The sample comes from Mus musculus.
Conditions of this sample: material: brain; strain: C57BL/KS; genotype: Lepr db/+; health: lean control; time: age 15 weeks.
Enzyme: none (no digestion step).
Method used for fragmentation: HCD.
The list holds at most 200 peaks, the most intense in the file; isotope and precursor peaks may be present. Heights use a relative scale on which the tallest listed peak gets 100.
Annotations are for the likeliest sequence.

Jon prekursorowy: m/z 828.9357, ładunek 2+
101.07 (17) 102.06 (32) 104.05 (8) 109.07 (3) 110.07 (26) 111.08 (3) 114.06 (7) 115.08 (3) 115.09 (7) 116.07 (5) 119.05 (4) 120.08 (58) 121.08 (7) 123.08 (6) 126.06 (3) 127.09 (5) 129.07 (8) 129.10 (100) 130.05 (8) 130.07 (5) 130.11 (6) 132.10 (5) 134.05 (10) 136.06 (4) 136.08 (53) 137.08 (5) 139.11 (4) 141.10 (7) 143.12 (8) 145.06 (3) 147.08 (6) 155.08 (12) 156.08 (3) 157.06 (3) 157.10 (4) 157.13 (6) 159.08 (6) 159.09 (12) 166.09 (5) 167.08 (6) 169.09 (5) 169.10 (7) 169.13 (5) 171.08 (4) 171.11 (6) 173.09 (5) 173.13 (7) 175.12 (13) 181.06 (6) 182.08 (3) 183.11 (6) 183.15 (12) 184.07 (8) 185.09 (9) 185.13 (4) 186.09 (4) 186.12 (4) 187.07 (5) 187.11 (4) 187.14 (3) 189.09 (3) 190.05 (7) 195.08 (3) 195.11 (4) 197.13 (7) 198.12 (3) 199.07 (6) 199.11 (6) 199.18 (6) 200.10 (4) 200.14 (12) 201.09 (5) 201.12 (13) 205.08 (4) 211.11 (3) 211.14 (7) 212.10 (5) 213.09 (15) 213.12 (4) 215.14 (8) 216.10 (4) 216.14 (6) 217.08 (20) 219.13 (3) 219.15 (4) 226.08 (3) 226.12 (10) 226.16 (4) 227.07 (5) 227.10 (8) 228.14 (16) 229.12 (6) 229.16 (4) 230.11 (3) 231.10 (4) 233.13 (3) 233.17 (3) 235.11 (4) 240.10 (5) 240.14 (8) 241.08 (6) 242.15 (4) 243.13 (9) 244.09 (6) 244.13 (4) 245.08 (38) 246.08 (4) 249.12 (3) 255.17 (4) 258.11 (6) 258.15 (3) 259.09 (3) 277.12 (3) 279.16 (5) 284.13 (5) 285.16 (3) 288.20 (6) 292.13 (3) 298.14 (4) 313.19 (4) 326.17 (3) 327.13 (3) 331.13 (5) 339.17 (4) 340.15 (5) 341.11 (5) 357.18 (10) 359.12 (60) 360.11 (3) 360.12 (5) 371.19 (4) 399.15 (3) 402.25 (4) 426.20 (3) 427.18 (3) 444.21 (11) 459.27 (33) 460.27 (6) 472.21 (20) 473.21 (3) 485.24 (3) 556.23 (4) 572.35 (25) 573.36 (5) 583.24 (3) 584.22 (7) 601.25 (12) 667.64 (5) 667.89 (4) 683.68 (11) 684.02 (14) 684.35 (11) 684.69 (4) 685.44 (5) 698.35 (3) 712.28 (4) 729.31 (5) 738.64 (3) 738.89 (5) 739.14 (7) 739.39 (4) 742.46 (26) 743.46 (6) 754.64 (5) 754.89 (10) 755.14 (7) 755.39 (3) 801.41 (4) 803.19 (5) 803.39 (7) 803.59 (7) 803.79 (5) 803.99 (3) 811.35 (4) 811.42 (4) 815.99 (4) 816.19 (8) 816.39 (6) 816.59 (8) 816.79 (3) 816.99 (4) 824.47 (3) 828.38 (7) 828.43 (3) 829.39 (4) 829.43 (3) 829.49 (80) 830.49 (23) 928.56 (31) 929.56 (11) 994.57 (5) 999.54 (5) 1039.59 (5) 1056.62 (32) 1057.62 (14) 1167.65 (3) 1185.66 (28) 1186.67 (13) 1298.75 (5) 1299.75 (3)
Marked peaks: 175.12 (y1); 288.20 (y2); 402.25 (y3); 459.27 (y4); 572.35 (y5); 685.44 (y6); 742.46 (y7); 928.56 (y9); 1056.62 (y10); 1185.66 (y11); 1298.75 (y12); 245.08 (b2); 359.12 (b3); 472.21 (b4); 601.25 (b5); 729.31 (b6); 1039.59 (y10-NH3); 1167.65 (y11-H2O); 227.07 (b2-H2O); 341.11 (b3-H2O); 583.24 (b5-H2O); 584.22 (b5-NH3); 712.28 (b6-NH3); 811.35 (b7-NH3); 217.08 (a2); 331.13 (a3); 444.21 (a4); 226.12 (int. VSG-H2O); 240.14 (int. SGI-H2O); 244.13 (int. VSG); 258.15 (int. SGI); 285.16 (int. IGN); 339.17 (int. ENL-H2O); 357.18 (int. ENL); 371.19 (int. LEQ); 485.24 (int. NLEQ); 101.07 (imm(Q)); 102.06 (imm(E)); 246.08 (b2 M+1); 360.12 (b3 M+1); 460.27 (y4 M+1); 473.21 (b4 M+1); 573.36 (y5 M+1); 743.46 (y7 M+1); 929.56 (y9 M+1); 1057.62 (y10 M+1); 1186.67 (y11 M+1); 1299.75 (y12 M+1)
Sequence: DENLEQVSGIIGNLR
Est. probability: 99%
Lower-ranked matches: -
Modifications: none | Chemical formula: C69H117N21O26 | Explained intensity: 34% | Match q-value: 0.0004 | Source protein: Synaptosomal-associated protein 25 (Snap25, P60879) | Position in protein: 147-161 | Observed mass: 1655.857 Da | Stretches of unproven order: D1-E2, V7-S8